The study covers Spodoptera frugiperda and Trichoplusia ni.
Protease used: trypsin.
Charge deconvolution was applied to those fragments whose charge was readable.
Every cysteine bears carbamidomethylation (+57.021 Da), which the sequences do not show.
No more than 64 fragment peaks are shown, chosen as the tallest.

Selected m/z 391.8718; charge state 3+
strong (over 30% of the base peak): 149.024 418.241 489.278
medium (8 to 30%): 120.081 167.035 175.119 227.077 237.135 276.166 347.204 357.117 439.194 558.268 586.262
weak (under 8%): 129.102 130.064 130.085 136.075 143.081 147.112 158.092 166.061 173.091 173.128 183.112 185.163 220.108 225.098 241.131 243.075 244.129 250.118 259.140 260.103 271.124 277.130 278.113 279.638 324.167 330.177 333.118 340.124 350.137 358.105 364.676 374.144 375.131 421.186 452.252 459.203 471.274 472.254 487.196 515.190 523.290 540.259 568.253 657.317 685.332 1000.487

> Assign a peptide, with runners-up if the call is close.
VHSDFVAAATR (0.99)

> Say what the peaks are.
F immonium	120.081
int. AA	143.081
y1-NH3	158.092
int. AT	173.091
y1	175.119
int. HS	225.098
b2	237.135
int. AAT	244.129
y2-NH3	259.140
y2	276.166
b3	324.167
y3-NH3	330.177
int. HSD	340.124
y3	347.204
int. SDF	350.137
y4	418.241
b4-H2O	421.186
b4	439.194
y5-NH3	472.254
int. HSDF	487.196
y5	489.278
a5	558.268
b5-H2O	568.253
b5	586.262
b6	685.332